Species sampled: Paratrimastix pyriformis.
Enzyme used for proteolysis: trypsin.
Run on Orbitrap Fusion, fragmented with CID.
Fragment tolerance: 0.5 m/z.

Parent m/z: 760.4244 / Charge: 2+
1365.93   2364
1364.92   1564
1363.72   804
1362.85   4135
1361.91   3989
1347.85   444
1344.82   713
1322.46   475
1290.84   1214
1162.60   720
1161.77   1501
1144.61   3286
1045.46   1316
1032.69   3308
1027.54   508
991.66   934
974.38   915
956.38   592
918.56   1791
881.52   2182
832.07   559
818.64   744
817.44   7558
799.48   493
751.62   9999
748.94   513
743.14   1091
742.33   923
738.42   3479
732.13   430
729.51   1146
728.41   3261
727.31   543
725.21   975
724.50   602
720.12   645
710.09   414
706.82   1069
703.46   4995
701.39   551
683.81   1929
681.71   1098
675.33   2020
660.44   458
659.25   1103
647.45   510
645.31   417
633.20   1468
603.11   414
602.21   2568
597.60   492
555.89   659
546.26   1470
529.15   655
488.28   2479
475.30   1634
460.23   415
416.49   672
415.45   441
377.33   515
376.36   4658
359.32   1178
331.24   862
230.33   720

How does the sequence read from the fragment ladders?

Converting the precursor at m/z 760.4244 (2+) to neutral mass gives 1518.834 Da.

y ions, from the C-terminus, starting at water plus a proton (19.018):
y1 376.36: +357.34 = K(+229.16)
y2 475.30: +98.94 = V
y3 546.26: +70.96 = A
y4 633.20: +86.94 = S
y6 817.44: +184.24 = a mass that would fit A + L/I, or P + S
y7 918.56: +101.12 = T
y8 1032.69: +114.13 = N
y9 1161.77: +129.08 = E
Remainder from the last y ion to MH+: 358.07 = E with the terminal +229.16

b series, read from the N-terminus, beginning at a proton (1.007):
b1 359.32: +358.31 = E with the terminal +229.16
b2 488.28: +128.96 = E
b3 602.21: +113.93 = N
b4 703.46: +101.25 = T
b? 974.38: +270.92 = a mass that would fit D + R
b? 1045.46: +71.08 = A
b? 1144.61: +99.15 = V
From the last b ion up to MH+ less water: 357.22 = K(+229.16)

Sequence with mass gaps: (tmt)-EENT<184.24>SAVK(tmt).

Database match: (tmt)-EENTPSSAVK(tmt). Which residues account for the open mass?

184.24 Da is PS, whose residues add up to 184.085.
Peptide mass: 1518.830 Da (calculated).

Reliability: almost certain
Peak assignments: a1 331.24 | b1 359.32 | y1 376.36 | y1 iso1 377.33 | a2 460.23 | y2 475.30 | b2 488.28 | y3 546.26 | b3 602.21 | b3 iso1 603.11 | y4 633.20 | a4 675.33 | b4 703.46 | parent-H2O(2+) 751.62 | y6-H2O 799.48 | y6 817.44 | y6 iso1 818.64 | y7 918.56 | b7-H2O 956.38 | b7 974.38 | b8-H2O 1027.54 | y8 1032.69 | b8 1045.46 | b9 1144.61 | y9 1161.77 | y9 iso1 1162.60